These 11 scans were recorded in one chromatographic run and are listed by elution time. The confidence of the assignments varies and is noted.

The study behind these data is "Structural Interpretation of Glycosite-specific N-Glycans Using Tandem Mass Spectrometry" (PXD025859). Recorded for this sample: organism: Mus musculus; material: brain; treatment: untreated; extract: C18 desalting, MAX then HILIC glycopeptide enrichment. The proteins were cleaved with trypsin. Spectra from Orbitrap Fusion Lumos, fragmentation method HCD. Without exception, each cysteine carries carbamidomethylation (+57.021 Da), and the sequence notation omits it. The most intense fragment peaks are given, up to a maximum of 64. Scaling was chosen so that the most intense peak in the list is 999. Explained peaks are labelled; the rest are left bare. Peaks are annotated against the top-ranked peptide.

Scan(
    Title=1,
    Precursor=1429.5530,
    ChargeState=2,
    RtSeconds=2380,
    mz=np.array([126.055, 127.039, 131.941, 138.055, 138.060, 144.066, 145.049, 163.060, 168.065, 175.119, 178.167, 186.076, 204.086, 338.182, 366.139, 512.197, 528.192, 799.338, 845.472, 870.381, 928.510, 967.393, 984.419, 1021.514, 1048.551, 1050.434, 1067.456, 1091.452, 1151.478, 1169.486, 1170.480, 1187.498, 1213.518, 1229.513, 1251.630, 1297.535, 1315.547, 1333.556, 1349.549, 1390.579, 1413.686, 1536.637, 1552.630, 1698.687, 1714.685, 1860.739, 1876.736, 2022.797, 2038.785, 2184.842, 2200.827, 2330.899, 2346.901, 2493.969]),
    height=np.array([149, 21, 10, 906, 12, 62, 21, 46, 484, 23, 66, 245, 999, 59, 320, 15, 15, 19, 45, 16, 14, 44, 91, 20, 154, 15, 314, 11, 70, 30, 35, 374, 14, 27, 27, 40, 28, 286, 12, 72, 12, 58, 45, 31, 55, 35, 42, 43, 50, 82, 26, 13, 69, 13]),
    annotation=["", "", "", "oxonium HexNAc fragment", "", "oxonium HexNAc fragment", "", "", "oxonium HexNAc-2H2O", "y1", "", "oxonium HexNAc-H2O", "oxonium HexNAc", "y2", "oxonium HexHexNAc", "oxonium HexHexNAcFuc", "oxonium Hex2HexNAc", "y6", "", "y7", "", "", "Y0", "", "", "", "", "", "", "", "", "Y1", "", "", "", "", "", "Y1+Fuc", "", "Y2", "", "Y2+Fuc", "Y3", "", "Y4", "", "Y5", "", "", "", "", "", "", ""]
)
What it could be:
- NASNMEYR, glycosylated (about 1874 Da of glycan, composition uncertain) (90%)

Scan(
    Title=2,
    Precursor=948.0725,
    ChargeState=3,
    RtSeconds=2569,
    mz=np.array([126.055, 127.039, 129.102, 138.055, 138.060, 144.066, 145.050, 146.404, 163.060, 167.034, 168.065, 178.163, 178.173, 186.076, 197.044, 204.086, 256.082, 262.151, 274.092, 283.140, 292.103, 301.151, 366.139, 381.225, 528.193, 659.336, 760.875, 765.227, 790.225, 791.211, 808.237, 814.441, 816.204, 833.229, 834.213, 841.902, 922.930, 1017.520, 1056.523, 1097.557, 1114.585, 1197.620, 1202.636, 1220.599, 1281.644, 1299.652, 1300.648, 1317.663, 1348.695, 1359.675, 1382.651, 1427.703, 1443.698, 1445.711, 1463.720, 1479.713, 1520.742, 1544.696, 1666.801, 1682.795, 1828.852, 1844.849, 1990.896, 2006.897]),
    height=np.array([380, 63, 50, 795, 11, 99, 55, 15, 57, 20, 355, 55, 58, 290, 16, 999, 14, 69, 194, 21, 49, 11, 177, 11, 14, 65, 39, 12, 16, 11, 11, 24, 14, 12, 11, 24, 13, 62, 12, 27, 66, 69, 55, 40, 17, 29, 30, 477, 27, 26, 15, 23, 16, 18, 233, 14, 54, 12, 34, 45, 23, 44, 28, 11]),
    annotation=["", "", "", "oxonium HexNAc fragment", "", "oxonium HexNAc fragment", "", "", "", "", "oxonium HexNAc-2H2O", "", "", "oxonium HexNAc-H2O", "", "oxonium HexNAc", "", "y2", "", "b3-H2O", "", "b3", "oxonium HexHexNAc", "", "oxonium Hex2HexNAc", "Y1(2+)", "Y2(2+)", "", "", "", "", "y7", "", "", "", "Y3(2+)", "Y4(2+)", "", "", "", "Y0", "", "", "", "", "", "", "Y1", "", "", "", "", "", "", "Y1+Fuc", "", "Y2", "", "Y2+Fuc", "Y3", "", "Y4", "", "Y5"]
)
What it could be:
- DGKPLLNDSR with an N-glycan of about 1728 Da, composition not settled (90%)

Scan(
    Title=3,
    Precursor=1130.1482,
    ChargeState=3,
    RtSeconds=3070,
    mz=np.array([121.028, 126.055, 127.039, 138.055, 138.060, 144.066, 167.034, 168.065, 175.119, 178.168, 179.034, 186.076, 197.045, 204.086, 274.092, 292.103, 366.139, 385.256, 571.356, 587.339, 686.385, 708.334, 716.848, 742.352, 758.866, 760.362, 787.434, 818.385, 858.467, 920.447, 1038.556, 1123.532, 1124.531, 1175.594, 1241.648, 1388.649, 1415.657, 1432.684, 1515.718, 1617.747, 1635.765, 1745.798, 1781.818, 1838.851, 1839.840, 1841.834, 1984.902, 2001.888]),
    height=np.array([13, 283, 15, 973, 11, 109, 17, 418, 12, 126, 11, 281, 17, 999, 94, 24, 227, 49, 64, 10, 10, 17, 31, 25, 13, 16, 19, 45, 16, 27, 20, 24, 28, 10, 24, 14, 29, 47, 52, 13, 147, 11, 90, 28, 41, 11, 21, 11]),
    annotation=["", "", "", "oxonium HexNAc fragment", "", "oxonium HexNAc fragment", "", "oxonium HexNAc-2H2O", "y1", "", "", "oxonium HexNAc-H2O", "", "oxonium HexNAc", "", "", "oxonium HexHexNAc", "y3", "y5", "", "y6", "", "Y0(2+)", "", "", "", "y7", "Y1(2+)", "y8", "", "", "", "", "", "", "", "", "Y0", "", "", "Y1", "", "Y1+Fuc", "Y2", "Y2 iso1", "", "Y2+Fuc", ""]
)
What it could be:
- GCKDNATDSVPLR plus an N-glycan near 1956 Da; its composition is open (90%)

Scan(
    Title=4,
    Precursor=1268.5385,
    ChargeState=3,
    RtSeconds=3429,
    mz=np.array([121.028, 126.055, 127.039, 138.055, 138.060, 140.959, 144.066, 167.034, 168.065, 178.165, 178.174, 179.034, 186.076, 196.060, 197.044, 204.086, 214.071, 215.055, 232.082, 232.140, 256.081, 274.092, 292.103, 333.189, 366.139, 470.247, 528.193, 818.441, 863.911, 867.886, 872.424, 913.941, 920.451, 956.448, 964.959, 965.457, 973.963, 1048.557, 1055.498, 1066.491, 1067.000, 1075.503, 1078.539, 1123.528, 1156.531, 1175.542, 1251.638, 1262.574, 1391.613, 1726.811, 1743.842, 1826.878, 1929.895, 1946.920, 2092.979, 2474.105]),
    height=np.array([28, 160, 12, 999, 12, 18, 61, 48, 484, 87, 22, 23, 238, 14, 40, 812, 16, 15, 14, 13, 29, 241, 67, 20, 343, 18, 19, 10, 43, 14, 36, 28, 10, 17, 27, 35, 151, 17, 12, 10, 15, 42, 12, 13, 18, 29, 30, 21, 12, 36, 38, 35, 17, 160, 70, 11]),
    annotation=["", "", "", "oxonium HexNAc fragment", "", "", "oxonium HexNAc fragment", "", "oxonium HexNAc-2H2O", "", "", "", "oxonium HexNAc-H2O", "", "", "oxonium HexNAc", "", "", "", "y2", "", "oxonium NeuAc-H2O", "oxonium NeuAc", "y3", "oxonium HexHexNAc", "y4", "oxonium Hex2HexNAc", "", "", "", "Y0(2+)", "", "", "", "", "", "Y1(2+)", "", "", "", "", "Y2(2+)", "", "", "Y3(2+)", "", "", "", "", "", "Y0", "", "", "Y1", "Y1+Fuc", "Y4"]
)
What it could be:
- VLTNQESPYQN[+2059.7349]HTGR (90%)

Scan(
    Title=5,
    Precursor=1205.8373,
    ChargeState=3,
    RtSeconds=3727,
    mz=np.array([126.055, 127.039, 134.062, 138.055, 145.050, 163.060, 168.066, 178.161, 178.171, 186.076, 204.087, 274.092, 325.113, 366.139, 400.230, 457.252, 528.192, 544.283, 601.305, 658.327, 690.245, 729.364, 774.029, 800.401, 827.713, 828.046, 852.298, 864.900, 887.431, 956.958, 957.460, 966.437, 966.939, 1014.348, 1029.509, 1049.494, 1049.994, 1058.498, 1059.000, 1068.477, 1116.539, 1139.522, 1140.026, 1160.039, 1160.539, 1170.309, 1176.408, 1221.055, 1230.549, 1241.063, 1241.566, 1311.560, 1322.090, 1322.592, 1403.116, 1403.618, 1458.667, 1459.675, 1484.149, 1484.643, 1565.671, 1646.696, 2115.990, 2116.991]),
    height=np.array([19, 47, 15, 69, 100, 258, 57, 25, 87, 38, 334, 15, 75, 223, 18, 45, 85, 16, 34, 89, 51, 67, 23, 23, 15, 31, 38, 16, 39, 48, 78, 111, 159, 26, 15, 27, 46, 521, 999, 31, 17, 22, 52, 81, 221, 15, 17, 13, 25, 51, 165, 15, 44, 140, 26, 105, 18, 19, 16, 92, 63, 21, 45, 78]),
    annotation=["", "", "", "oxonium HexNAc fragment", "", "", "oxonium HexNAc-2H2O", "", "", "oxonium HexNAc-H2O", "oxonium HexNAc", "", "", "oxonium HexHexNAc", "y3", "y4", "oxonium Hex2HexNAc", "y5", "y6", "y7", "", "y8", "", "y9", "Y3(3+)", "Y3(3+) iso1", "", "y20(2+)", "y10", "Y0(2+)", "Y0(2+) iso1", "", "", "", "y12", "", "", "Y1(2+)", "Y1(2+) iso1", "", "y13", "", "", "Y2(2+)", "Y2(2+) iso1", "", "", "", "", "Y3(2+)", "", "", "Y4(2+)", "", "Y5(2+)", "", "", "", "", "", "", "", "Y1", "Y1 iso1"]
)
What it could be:
- ALPGGTDN[+1702.5813]ASAASAAGGSGPQR (90%)

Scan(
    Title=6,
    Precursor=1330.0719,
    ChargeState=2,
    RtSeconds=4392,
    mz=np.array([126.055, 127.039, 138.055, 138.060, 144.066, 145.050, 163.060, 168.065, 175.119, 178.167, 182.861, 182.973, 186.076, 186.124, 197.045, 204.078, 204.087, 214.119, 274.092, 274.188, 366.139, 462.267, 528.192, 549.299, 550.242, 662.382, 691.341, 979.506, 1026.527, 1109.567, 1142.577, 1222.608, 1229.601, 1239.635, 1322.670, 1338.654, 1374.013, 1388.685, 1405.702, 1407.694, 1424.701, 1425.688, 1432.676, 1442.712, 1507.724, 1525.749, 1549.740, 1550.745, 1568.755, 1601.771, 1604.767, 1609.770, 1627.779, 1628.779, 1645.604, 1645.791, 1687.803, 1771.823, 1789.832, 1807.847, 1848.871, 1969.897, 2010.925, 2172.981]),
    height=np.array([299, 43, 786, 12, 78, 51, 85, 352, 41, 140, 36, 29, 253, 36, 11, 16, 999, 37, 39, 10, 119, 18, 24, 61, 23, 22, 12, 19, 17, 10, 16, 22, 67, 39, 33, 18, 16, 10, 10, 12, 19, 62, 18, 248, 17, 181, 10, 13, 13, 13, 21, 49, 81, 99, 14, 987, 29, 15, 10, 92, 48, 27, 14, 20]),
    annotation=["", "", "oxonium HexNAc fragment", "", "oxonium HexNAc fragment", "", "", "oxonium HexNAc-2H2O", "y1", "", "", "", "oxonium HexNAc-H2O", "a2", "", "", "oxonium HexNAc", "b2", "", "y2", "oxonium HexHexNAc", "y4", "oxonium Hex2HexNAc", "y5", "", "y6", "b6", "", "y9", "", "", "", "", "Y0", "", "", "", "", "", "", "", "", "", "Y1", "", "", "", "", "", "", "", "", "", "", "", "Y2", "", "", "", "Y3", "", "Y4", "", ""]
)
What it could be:
- NVSYNISSTVR + an N-glycan of composition HexNAc3Hex5 (+1419.502 Da) (site open) (90%)

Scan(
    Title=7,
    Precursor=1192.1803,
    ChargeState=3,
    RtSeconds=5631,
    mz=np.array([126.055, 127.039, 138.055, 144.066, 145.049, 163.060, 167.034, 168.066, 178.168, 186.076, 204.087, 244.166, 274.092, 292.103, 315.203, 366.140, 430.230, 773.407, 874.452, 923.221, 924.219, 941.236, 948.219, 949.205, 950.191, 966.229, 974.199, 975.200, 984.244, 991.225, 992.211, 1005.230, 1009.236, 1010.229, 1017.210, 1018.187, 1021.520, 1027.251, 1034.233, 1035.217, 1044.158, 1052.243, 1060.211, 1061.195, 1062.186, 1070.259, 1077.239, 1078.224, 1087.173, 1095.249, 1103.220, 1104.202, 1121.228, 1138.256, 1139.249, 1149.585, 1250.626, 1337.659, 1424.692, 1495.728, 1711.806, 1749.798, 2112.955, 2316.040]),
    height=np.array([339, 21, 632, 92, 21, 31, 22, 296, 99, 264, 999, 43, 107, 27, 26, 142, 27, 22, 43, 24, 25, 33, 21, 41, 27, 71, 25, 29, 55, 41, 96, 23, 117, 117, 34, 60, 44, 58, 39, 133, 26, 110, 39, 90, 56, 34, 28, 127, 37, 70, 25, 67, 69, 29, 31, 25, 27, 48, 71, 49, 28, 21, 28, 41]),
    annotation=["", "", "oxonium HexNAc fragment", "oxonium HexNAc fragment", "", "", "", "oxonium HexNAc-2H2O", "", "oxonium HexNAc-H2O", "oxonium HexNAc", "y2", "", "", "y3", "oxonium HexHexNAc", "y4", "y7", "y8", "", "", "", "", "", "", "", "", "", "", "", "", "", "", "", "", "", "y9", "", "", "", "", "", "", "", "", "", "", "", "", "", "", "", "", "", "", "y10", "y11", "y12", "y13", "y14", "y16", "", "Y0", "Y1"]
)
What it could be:
- GTNESEASSTQFTTEIDAPK carrying about 1461 Da of N-glycan of unsettled composition, taking the precursor as the M+1 isotope peak (90%)

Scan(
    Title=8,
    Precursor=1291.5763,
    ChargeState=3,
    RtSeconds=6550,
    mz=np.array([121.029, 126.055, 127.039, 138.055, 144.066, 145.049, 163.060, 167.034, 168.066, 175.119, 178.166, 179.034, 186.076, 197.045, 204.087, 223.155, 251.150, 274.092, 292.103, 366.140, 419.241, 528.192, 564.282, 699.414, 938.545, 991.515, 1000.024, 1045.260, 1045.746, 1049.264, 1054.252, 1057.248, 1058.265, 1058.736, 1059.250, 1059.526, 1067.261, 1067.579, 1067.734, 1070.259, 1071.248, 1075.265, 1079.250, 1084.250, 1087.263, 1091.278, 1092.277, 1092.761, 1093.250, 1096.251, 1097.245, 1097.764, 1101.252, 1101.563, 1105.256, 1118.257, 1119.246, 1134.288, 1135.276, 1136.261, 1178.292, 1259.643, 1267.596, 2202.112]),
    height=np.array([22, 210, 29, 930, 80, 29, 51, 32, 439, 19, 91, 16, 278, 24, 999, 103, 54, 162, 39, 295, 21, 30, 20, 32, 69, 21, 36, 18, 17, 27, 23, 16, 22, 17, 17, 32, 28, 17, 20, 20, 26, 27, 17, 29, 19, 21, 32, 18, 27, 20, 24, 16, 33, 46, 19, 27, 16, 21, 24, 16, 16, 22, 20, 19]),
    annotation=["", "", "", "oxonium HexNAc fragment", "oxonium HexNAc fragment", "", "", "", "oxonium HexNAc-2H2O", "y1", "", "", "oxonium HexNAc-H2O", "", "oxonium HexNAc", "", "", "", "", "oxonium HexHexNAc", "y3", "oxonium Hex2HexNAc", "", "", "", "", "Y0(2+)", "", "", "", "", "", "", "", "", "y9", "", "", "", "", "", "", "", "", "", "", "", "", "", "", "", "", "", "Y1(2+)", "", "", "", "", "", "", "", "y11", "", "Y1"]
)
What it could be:
- VGVNKNQTVTATFGYPFR with an N-glycan of about 1874 Da, composition not settled (90%)

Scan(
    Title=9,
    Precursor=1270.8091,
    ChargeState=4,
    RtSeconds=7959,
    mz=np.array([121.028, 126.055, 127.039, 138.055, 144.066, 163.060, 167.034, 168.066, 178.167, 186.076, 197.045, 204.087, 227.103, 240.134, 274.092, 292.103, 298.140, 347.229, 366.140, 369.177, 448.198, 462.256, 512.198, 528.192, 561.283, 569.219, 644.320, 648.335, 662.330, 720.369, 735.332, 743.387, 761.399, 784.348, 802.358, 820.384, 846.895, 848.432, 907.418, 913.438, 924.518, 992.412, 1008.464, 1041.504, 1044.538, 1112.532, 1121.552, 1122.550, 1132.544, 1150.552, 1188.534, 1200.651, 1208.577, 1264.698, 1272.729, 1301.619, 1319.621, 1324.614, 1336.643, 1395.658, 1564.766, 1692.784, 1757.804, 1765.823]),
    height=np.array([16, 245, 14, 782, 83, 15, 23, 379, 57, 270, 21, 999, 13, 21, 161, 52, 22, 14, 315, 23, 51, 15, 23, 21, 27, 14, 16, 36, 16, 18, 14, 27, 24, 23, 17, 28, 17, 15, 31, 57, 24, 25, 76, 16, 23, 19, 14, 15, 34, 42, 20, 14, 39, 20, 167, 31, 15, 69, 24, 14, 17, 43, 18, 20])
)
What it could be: no confident match

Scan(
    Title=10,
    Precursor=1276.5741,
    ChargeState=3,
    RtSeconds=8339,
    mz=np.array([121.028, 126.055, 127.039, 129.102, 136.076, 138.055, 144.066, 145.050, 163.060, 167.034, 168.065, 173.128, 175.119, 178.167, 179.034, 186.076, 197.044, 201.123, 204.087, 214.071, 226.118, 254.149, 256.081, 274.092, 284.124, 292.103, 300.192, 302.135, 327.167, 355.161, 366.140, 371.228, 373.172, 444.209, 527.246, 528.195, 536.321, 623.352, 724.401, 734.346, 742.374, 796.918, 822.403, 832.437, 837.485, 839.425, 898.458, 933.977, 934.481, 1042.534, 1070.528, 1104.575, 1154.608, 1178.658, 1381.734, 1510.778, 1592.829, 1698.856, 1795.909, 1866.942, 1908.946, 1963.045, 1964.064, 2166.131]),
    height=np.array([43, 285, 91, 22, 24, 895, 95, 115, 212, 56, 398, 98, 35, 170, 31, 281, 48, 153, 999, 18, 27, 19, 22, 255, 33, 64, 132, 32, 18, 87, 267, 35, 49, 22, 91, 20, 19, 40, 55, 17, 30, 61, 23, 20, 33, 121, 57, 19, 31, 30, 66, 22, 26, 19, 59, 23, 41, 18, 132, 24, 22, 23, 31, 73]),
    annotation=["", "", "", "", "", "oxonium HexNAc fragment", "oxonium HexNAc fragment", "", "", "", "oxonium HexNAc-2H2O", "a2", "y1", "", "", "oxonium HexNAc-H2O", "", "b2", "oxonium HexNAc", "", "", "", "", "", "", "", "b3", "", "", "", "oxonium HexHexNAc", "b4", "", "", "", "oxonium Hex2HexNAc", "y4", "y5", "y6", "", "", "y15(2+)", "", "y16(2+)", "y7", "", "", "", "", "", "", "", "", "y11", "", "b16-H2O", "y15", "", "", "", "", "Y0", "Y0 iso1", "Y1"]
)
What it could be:
- TVVAPSTEGGLNLTSTFLR plus an N-glycan near 1865 Da; its composition is open (90%)

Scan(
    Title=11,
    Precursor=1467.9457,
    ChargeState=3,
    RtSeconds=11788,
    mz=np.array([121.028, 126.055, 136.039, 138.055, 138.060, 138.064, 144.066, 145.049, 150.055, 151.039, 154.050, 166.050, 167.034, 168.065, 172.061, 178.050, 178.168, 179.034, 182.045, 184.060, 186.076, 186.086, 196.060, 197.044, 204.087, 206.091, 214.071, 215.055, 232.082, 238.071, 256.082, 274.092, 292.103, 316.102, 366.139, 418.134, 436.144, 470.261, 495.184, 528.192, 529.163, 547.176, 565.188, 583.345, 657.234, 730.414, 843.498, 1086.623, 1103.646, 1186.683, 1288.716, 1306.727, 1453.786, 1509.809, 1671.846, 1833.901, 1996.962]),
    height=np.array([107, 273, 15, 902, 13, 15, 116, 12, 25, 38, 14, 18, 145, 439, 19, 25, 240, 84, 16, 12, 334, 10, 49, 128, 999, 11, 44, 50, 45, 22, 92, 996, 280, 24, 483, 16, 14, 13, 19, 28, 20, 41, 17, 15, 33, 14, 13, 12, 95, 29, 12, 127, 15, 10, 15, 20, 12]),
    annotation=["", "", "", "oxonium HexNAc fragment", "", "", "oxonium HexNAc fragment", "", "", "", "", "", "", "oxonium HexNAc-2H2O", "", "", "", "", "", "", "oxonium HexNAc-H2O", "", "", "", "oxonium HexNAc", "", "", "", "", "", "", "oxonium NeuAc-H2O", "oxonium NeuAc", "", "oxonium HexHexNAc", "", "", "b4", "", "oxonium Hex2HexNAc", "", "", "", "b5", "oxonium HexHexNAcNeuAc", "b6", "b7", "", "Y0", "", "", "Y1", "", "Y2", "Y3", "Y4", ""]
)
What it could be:
- ELNILFLNK carrying about 3298 Da of N-glycan of unsettled composition (90%)